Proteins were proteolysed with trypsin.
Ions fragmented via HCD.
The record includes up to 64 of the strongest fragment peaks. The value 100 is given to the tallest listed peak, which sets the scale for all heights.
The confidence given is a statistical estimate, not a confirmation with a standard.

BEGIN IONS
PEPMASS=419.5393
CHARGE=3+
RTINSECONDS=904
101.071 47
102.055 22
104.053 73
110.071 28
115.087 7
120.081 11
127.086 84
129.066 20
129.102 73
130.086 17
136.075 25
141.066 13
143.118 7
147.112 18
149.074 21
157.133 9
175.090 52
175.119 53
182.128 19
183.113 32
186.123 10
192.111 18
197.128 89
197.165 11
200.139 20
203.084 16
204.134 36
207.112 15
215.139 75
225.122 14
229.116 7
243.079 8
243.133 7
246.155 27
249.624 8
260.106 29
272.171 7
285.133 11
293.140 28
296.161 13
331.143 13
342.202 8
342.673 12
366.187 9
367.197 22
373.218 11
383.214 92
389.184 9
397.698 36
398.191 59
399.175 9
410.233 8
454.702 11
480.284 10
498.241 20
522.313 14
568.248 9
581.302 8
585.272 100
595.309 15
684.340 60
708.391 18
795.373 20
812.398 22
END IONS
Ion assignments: 175.119 is y1, 246.155 is y2, 383.214 is y3, 192.111 is y3++, 498.241 is y4, 249.624 is y4++, 585.272 is y5, 293.140 is y5++, 684.340 is y6, 342.673 is y6++, 812.398 is y7, 243.133 is b2, 366.187 is y3-NH3, 568.248 is y5-NH3, 795.373 is y7-NH3, 397.698 is y7-H2O++, 398.191 is y7-NH3++, 225.122 is b2-H2O, 296.161 is b3-H2O, 102.055 is a1, 215.139 is a2, 175.090 is internal AM-CO, 203.084 is internal AM, 260.106 is internal MQ, 331.143 is internal AMQ, 101.071 is imm Q, 104.053 is imm M, 110.071 is imm H
What it could be:
1. ELAMQVSDHAR, 0.99
Modified residues: none
Elemental formula: C51H85N17O18S
Mass error: -1.5 ppm
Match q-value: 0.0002